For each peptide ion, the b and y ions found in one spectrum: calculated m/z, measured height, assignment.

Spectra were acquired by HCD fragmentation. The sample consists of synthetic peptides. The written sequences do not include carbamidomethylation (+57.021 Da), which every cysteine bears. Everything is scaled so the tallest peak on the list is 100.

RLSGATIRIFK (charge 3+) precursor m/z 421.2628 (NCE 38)
mz 147.113 | int 31.9 | id y1
mz 270.192 | int 10.2 | id b2
mz 282.187 | int 0.5 | id y4²⁺
mz 293.669 | int 1.1 | id b6²⁺
mz 294.181 | int 10.0 | id y2
mz 338.729 | int 1.0 | id y5²⁺
mz 357.224 | int 10.4 | id b3
mz 389.253 | int 1.8 | id y6²⁺
mz 407.265 | int 3.2 | id y3
mz 414.246 | int 57.6 | id b4
mz 428.262 | int 100.0 | id b8²⁺
mz 453.282 | int 1.8 | id y8²⁺
mz 484.804 | int 8.9 | id b9²⁺
mz 485.283 | int 28.8 | id b5
mz 558.338 | int 18.5 | id b10²⁺
mz 563.366 | int 9.4 | id y4
mz 586.331 | int 21.2 | id b6
mz 676.450 | int 10.2 | id y5
mz 699.415 | int 14.1 | id b7
mz 777.498 | int 8.3 | id y6
mz 848.535 | int 0.8 | id y7
mz 905.557 | int 1.7 | id y8
mz 992.589 | int 1.6 | id y9

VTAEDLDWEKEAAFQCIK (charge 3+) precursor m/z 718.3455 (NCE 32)
mz 147.113 | int 24.6 | id y1
mz 201.123 | int 95.9 | id b2
mz 260.197 | int 21.1 | id y2
mz 272.160 | int 3.0 | id b3
mz 348.181 | int 1.8 | id y5²⁺
mz 401.203 | int 11.1 | id b4
mz 420.228 | int 50.4 | id y3
mz 516.230 | int 6.0 | id b5
mz 547.787 | int 12.7 | id y9²⁺
mz 548.286 | int 36.6 | id y4
mz 612.308 | int 7.0 | id y10²⁺
mz 695.354 | int 45.9 | id y5
mz 705.348 | int 28.3 | id y11²⁺
mz 744.341 | int 3.8 | id b7
mz 762.861 | int 30.7 | id y12²⁺
mz 766.392 | int 49.6 | id y6
mz 819.403 | int 38.6 | id y13²⁺
mz 837.429 | int 61.1 | id y7
mz 876.917 | int 44.9 | id y14²⁺
mz 930.420 | int 2.1 | id b8
mz 941.438 | int 48.7 | id y15²⁺
mz 966.471 | int 59.3 | id y8
mz 976.957 | int 100.0 | id y16²⁺
mz 1027.480 | int 55.4 | id y17²⁺
mz 1059.463 | int 4.7 | id b9
mz 1094.566 | int 59.5 | id y9
mz 1223.609 | int 38.7 | id y10
mz 1409.688 | int 22.7 | id y11
mz 1524.715 | int 15.5 | id y12
mz 1752.826 | int 2.3 | id y14

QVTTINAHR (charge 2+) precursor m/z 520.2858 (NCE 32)
mz 175.119 | int 21.6 | id y1
mz 228.134 | int 14.8 | id b2
mz 305.675 | int 10.0 | id y5²⁺
mz 356.198 | int 9.5 | id y6²⁺
mz 383.215 | int 11.3 | id y3
mz 406.722 | int 13.3 | id y7²⁺
mz 497.258 | int 48.6 | id y4
mz 610.342 | int 29.9 | id y5
mz 711.390 | int 25.3 | id y6
mz 812.437 | int 100.0 | id y7

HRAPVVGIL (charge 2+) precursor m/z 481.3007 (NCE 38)
mz 132.102 | int 15.1 | id y1
mz 231.632 | int 9.2 | id b4²⁺
mz 245.186 | int 4.6 | id y2
mz 281.166 | int 16.5 | id b5²⁺
mz 294.167 | int 11.3 | id b2
mz 330.701 | int 8.1 | id b6²⁺
mz 359.211 | int 21.0 | id b7²⁺
mz 365.204 | int 7.2 | id b3
mz 415.753 | int 2.9 | id b8²⁺
mz 561.326 | int 38.1 | id b5
mz 660.394 | int 9.0 | id b6
mz 717.415 | int 100.0 | id b7
mz 830.500 | int 5.0 | id b8

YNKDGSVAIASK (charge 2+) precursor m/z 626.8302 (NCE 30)
mz 147.113 | int 27.7 | id y1
mz 234.145 | int 40.2 | id y2
mz 278.114 | int 26.1 | id b2
mz 305.182 | int 45.9 | id y3
mz 406.208 | int 4.5 | id b3
mz 418.266 | int 14.0 | id y4
mz 488.277 | int 81.2 | id y10²⁺
mz 489.303 | int 19.1 | id y5
mz 521.235 | int 17.8 | id b4
mz 545.299 | int 52.3 | id y11²⁺
mz 588.372 | int 5.2 | id y6
mz 732.425 | int 41.5 | id y8
mz 835.394 | int 16.7 | id b8
mz 847.452 | int 100.0 | id y9
mz 948.479 | int 6.4 | id b9
mz 975.547 | int 47.8 | id y10
mz 1019.516 | int 6.8 | id b10
mz 1106.548 | int 5.2 | id b11

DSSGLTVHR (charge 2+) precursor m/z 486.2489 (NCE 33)
mz 175.119 | int 48.5 | id y1
mz 203.066 | int 19.1 | id b2
mz 256.651 | int 4.3 | id y4²⁺
mz 312.178 | int 22.4 | id y2
mz 313.193 | int 8.2 | id y5²⁺
mz 341.703 | int 10.8 | id y6²⁺
mz 347.120 | int 6.8 | id b4
mz 385.219 | int 15.3 | id y7²⁺
mz 411.246 | int 24.1 | id y3
mz 512.294 | int 100.0 | id y4
mz 625.378 | int 23.8 | id y5
mz 682.399 | int 62.1 | id y6
mz 769.432 | int 49.4 | id y7